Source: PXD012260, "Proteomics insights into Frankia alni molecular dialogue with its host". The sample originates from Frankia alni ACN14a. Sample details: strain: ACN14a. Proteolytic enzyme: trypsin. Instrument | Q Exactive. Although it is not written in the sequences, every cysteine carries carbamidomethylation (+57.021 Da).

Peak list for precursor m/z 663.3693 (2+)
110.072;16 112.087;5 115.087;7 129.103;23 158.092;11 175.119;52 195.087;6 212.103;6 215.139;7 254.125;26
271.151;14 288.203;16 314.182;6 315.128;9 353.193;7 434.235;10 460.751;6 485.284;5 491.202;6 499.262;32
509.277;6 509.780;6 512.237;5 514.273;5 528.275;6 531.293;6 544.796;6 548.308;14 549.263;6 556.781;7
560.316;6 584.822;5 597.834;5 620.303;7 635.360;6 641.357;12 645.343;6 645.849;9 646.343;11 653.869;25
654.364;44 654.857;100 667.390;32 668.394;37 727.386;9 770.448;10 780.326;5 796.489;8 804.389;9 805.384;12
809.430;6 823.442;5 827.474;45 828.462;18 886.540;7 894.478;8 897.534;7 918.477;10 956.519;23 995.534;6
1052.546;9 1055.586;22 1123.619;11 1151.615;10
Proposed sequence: NRVEGPLGATGVR
Estimated confidence: 99%
Mods: none | Formula: C55H96N20O18 | Theoretical neutral mass: 1324.7211 Da | Mass error: +2.2 ppm | Bond coverage: 10 of 12 | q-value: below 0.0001 | From protein: SsuA/THI5-like domain-containing protein (FRAAL0148, Q0RUB6) | Species: Frankia alni | Neutral mass: 1324.724 Da
Identified fragments:
110.072;16(unassigned) 112.087;5(immonium R-NH3) 115.087;7(unassigned) 129.103;23(unassigned) 158.092;11(y1-NH3) 175.119;52(y1) 195.087;6(unassigned) 212.103;6(unassigned) 215.139;7(unassigned) 254.125;26(b2-NH3)
271.151;14(b2) 288.203;16(unassigned) 314.182;6(y3-NH3) 315.128;9(unassigned) 353.193;7(b3-NH3) 434.235;10(unassigned) 460.751;6(unassigned) 485.284;5(y5-H2O) 491.202;6(unassigned) 499.262;32(b4)
509.277;6(unassigned) 509.780;6(unassigned) 512.237;5(unassigned) 514.273;5(unassigned) 528.275;6(unassigned) 531.293;6(unassigned) 544.796;6(unassigned) 548.308;14(unassigned) 549.263;6(unassigned) 556.781;7(unassigned)
560.316;6(y6) 584.822;5(unassigned) 597.834;5(y12-NH3++) 620.303;7(unassigned) 635.360;6(unassigned) 641.357;12(unassigned) 645.343;6(unassigned) 645.849;9(unassigned) 646.343;11(unassigned) 653.869;25(unassigned)
654.364;44(precursor-H2O++) 654.857;100(precursor-NH3++) 667.390;32(unassigned) 668.394;37(unassigned) 727.386;9(unassigned) 770.448;10(y8) 780.326;5(unassigned) 796.489;8(unassigned) 804.389;9(unassigned) 805.384;12(unassigned)
809.430;6(unassigned) 823.442;5(b8) 827.474;45(y9) 828.462;18(unassigned) 886.540;7(unassigned) 894.478;8(b9) 897.534;7(unassigned) 918.477;10(unassigned) 956.519;23(y10) 995.534;6(b10)
1052.546;9(b11) 1055.586;22(y11) 1123.619;11(a12) 1151.615;10(b12)